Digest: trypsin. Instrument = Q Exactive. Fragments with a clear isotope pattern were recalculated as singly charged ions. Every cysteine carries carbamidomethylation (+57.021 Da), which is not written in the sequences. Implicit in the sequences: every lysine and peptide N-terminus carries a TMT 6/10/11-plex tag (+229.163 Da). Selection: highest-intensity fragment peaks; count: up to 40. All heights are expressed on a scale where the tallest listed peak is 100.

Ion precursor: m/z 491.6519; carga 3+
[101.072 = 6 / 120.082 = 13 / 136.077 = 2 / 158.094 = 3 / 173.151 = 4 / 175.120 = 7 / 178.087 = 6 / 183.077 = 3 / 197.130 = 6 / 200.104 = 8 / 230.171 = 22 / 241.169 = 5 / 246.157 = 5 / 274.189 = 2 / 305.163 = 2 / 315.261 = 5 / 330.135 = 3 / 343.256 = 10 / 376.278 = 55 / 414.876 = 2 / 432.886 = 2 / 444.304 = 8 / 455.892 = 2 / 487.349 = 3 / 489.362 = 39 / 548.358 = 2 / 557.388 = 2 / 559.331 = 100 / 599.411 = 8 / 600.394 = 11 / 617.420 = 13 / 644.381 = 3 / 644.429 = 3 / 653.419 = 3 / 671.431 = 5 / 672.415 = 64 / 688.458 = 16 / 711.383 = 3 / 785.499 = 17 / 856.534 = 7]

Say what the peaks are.
101.072 imm(Q); 200.104 internal AQ; 230.171 intact tag; 315.261 a1; 343.256 b1; 376.278 y1; 444.304 b2; 489.362 y2; 559.331 b3; 599.411 y3-H2O; 600.394 y3-NH3; 617.420 y3; 671.431 y4-NH3; 672.415 b4; 688.458 y4; 785.499 b5; 856.534 b6

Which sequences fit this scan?
ITDIIAQLK - 99%